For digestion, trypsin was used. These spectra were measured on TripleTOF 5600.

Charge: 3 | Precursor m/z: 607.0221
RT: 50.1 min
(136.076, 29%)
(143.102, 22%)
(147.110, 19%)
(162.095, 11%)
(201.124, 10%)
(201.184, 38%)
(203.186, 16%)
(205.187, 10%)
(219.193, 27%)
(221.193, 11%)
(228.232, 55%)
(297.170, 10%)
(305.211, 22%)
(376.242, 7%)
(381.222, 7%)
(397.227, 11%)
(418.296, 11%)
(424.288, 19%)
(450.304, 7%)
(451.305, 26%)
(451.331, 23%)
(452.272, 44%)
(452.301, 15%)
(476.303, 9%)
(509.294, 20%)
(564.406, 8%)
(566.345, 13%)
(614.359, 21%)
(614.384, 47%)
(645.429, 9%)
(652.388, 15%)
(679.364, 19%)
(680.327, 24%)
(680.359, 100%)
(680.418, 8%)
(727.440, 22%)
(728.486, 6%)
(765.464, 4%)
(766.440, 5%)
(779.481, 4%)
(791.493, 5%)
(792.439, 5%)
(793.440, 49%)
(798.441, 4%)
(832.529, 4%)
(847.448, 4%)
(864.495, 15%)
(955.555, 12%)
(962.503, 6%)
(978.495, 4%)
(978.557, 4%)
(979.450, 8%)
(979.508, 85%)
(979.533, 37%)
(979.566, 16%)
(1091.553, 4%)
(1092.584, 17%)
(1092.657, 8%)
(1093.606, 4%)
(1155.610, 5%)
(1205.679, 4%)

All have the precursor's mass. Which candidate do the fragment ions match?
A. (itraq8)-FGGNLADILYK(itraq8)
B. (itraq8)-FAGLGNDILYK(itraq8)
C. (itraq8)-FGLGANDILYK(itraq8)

A ((itraq8)-FGGNLADILYK(itraq8)). Ion types: b and y; matched: 13 for A, 9 for B and 10 for C.

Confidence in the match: secure
Ions assigned: 680.359: b4; 979.508: b7; 793.440: b5; 614.384: y2; 452.272: b1; 136.076: Y immonium; 451.331: y1; 727.440: y3; 305.211: intact tag; 509.294: b2; 424.288: a1; 1092.584: b8; 864.495: b6; 566.345: b3; 955.555: y5; 962.503: b7-NH3; 1205.679: b9; 847.448: b6-NH3